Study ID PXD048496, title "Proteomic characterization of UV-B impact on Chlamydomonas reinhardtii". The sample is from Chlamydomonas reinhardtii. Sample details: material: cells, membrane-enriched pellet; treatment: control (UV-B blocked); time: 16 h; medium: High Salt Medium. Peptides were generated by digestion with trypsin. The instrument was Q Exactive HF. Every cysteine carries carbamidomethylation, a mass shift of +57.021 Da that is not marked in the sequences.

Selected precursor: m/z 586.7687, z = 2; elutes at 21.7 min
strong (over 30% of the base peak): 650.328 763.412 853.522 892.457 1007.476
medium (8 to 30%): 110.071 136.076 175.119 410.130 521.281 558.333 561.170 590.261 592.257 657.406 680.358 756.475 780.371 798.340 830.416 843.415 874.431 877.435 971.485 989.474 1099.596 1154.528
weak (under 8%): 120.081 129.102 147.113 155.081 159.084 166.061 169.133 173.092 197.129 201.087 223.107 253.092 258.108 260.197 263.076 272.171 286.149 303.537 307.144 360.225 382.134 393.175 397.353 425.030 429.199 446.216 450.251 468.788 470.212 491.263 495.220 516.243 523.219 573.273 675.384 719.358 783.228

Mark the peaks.
  175.119 y1
  450.251 y3
  521.281 y4
  650.328 y5
  763.412 y6
  892.457 y7
  1007.476 y8
  166.061 b1
  410.130 b3
  523.219 b4
  874.431 y7-H2O
  989.474 y8-H2O
  263.076 b2-H2O
  253.092 a2
  382.134 a3
  495.220 a4
  173.092 internal EA-CO
  201.087 internal EA
  110.071 imm H
  120.081 imm F

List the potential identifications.
(+27.99)-HDELEAQFR
Match confidence: 0.90

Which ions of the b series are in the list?
b1, b3 and b4.

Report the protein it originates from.
Uncharacterized protein (CHLRE_09g416350v5, A8J513), residues 48 to 56.

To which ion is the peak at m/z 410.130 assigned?
m/z: 410.130 | Ion: b3 | Description: the first 3 residues (HDE), charge 1+

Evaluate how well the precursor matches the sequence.
m/z calculated: 586.7702. Resulting error: -2.5 ppm.